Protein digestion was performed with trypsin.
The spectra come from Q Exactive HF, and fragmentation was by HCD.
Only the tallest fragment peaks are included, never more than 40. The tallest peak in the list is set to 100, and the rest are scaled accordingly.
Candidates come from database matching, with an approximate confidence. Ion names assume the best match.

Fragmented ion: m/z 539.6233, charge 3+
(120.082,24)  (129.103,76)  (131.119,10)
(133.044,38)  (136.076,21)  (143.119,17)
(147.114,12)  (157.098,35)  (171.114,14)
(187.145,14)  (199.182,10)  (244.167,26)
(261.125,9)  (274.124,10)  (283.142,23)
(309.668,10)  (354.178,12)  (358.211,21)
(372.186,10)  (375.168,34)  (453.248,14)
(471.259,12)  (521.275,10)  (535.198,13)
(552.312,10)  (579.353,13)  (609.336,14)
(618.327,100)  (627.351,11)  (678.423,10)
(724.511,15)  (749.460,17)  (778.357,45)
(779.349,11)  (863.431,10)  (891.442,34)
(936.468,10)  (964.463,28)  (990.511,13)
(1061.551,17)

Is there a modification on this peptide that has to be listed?
Yes. What should be reported: carbamidomethylation on C11.

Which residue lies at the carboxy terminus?
Lysine, written K.

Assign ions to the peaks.
147.114 -> y(1) +K, 244.167 -> y(2) +P, 358.211 -> y(3) +N, 521.275 -> y(4) +Y, 618.327 -> y(5) +P, 309.668 -> y(5)^2, 778.357 -> y(6) +C(cam), 891.442 -> y(7) +L, 990.511 -> y(8) +V, 1061.551 -> y(9) +A, 157.098 -> b(2) +GV, 627.351 -> b(8), 609.336 -> b(8)-H2O, 129.103 -> a(2), 143.119 -> int. VA-CO, 171.114 -> int. VA, 261.125 -> int. PY, 274.124 -> int. LC(cam), 375.168 -> int. PYN, 535.198 -> int. C(cam)PYN, 133.044 -> imm. C(cam), 136.076 -> imm. Y

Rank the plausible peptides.
1. GVVGGSVAVLC(cam)PYNPK (very strong, 99%)

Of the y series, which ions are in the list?
y1, y2, y3, y4, y5, y6, y7, y8 and y9.

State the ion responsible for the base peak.
The ion y(5) gives the peak at m/z 618.327; it corresponds to the last 5 residues (PYNPK), charge 1+.